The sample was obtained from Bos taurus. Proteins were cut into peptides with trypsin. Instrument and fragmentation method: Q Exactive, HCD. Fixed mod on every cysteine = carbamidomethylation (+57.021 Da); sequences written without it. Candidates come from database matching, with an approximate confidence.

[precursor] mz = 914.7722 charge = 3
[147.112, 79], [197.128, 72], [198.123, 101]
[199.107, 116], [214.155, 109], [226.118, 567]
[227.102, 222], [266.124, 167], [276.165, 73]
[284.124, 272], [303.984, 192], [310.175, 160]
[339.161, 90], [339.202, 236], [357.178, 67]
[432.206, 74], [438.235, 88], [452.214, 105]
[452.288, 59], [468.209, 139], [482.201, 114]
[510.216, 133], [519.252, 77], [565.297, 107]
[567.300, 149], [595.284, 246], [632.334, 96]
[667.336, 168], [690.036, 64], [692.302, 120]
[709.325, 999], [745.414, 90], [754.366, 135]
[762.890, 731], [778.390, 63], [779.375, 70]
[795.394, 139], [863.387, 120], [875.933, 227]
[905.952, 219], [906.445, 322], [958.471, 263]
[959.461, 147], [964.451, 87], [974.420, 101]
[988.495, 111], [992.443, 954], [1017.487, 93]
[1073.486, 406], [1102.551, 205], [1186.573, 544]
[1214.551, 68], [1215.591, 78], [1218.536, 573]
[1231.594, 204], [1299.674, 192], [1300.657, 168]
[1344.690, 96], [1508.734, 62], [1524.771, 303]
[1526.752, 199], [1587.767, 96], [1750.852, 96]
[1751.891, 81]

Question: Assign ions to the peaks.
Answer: 147.112 is y1 +K, 310.175 is y2 +Y, 438.235 is y3 +Q, 667.336 is y5 +TQ, 795.394 is y6 +Q, 958.471 is y7 +Y, 1073.486 is y8 +D, 1186.573 is y9 +L, 1299.674 is y10 +I, 1524.771 is y12 +PQ, 762.890 is y12^2+, 1750.852 is y14 +PE, 875.933 is y14^2+, 1017.487 is y17^2+ +PGE, 266.124 is b2 +HQ, 482.201 is b4 +SE, 595.284 is b5 +I, 709.325 is b6 +N, 863.387 is b8 +PG, 432.206 is b8^2+, 992.443 is b9 +E, 1218.536 is b11 +PE, 754.366 is y12-17^2+, 692.302 is b6-17, 974.420 is b9-18, 964.451 is a9, 198.123 is internal PQ-28, 199.107 is internal EP-28, 226.118 is internal PQ, 227.102 is internal EP, 284.124 is internal PGE, 339.202 is internal PQI, 357.178 is internal EIN, 452.214 is internal PEPQ, 452.288 is internal PQIL, 510.216 is internal PGEPE, 565.297 is internal PEPQI

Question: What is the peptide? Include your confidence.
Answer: HQSEINPGEPEPQILDYQTQQYK (very strong)

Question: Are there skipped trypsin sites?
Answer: Zero missed sites.

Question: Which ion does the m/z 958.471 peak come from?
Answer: m/z 958.471 is identified as y7, representing the last 7 residues (YQTQQYK), charge 1+.